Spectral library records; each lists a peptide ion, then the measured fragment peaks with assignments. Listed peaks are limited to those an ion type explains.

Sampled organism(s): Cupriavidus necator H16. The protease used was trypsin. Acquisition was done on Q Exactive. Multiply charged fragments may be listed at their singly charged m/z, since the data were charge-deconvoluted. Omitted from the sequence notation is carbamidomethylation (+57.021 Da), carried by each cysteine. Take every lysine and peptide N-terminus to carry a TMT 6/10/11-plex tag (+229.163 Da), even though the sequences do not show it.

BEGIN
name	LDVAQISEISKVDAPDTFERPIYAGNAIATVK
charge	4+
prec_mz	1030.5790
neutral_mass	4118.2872
peak_mz=230.17 | rel_int=7 | label=whole tag
peak_mz=315.26 | rel_int=1 | label=a1
peak_mz=343.26 | rel_int=2 | label=b1
peak_mz=376.28 | rel_int=4 | label=y1
peak_mz=458.28 | rel_int=6 | label=b2
peak_mz=475.35 | rel_int=1 | label=y2
peak_mz=557.35 | rel_int=2 | label=b3
peak_mz=576.39 | rel_int=2 | label=y3
peak_mz=628.39 | rel_int=2 | label=b4
peak_mz=647.43 | rel_int=3 | label=y4
peak_mz=756.45 | rel_int=4 | label=b5
peak_mz=869.53 | rel_int=2 | label=b6
peak_mz=871.53 | rel_int=2 | label=b12²⁺
peak_mz=1446.85 | rel_int=1 | label=y12
peak_mz=1602.96 | rel_int=2 | label=y13
peak_mz=1614.99 | rel_int=1 | label=a11
peak_mz=1642.98 | rel_int=2 | label=b11
peak_mz=1857.08 | rel_int=13 | label=b13
peak_mz=1928.11 | rel_int=3 | label=b14
peak_mz=1980.12 | rel_int=7 | label=y16
peak_mz=2140.20 | rel_int=4 | label=b16
peak_mz=2192.20 | rel_int=4 | label=y18
peak_mz=2263.24 | rel_int=11 | label=y19
peak_mz=2378.27 | rel_int=4 | label=y20
peak_mz=2477.33 | rel_int=2 | label=y21
peak_mz=2656.42 | rel_int=1 | label=b20-NH3
peak_mz=2673.47 | rel_int=2 | label=b20
peak_mz=2921.63 | rel_int=3 | label=y23
peak_mz=3034.71 | rel_int=3 | label=y24
peak_mz=3359.80 | rel_int=1 | label=b27
peak_mz=3363.87 | rel_int=1 | label=y27
peak_mz=3472.89 | rel_int=2 | label=b28
peak_mz=3491.92 | rel_int=1 | label=y28
peak_mz=3562.97 | rel_int=3 | label=y29
peak_mz=3662.03 | rel_int=3 | label=y30
peak_mz=4119.31 | rel_int=100 | label=parent
END
Confidence: near certain, 99%

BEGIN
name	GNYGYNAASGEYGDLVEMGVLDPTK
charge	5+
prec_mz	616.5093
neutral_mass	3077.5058
peak_mz=102.06 | rel_int=8 | label=imm E
peak_mz=104.05 | rel_int=7 | label=imm M
peak_mz=136.08 | rel_int=81 | label=imm Y
peak_mz=186.09 | rel_int=6 | label=NA internal
peak_mz=199.11 | rel_int=10 | label=PT internal
peak_mz=201.12 | rel_int=8 | label=DL-CO internal
peak_mz=229.12 | rel_int=8 | label=DL internal
peak_mz=230.17 | rel_int=33 | label=whole tag
peak_mz=274.10 | rel_int=7 | label=SGE internal
peak_mz=278.11 | rel_int=7 | label=NY internal
peak_mz=288.14 | rel_int=6 | label=MGV internal
peak_mz=336.12 | rel_int=10 | label=YGD internal
peak_mz=376.28 | rel_int=54 | label=y1
peak_mz=401.24 | rel_int=11 | label=b2
peak_mz=477.33 | rel_int=26 | label=y2
peak_mz=556.37 | rel_int=18 | label=y3-H2O
peak_mz=564.30 | rel_int=10 | label=b3
peak_mz=574.38 | rel_int=100 | label=y3
peak_mz=621.32 | rel_int=53 | label=b4
peak_mz=671.39 | rel_int=9 | label=y4-H2O
peak_mz=689.40 | rel_int=10 | label=y4
peak_mz=784.38 | rel_int=32 | label=b5
peak_mz=802.49 | rel_int=7 | label=y5
peak_mz=898.43 | rel_int=25 | label=b6
peak_mz=969.47 | rel_int=50 | label=b7
peak_mz=1040.50 | rel_int=12 | label=b8
END
Confidence: near certain, 99%

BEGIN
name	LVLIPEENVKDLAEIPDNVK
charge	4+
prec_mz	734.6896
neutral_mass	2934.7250
peak_mz=102.06 | rel_int=5 | label=imm E
peak_mz=185.09 | rel_int=7 | label=PD-CO internal
peak_mz=199.11 | rel_int=4 | label=PE-CO internal
peak_mz=201.09 | rel_int=4 | label=AE internal
peak_mz=213.09 | rel_int=12 | label=PD internal
peak_mz=227.10 | rel_int=9 | label=PE internal
peak_mz=230.17 | rel_int=38 | label=whole tag
peak_mz=315.26 | rel_int=7 | label=a1
peak_mz=343.26 | rel_int=18 | label=b1
peak_mz=356.15 | rel_int=9 | label=PEE internal
peak_mz=376.28 | rel_int=49 | label=y1
peak_mz=442.33 | rel_int=26 | label=b2
peak_mz=470.19 | rel_int=4 | label=PEEN internal
peak_mz=473.29 | rel_int=7 | label=KD internal
peak_mz=475.35 | rel_int=15 | label=y2
peak_mz=527.42 | rel_int=4 | label=a3
peak_mz=555.41 | rel_int=62 | label=b3
peak_mz=572.36 | rel_int=6 | label=y3-NH3
peak_mz=589.39 | rel_int=28 | label=y3
peak_mz=640.50 | rel_int=5 | label=a4
peak_mz=668.49 | rel_int=77 | label=b4
peak_mz=686.41 | rel_int=3 | label=y4-H2O
peak_mz=687.40 | rel_int=4 | label=y4-NH3
peak_mz=704.42 | rel_int=20 | label=y4
peak_mz=784.44 | rel_int=9 | label=y5-NH3
peak_mz=801.47 | rel_int=100 | label=y5
peak_mz=894.59 | rel_int=4 | label=b6
peak_mz=926.52 | rel_int=5 | label=PEENVK internal
peak_mz=1594.00 | rel_int=7 | label=b10
peak_mz=1709.03 | rel_int=29 | label=b11
peak_mz=1822.12 | rel_int=11 | label=b12
peak_mz=1893.15 | rel_int=19 | label=b13
peak_mz=1994.20 | rel_int=7 | label=a14
peak_mz=2022.20 | rel_int=57 | label=b14
peak_mz=2135.28 | rel_int=7 | label=b15
END
Confidence: near certain, 99%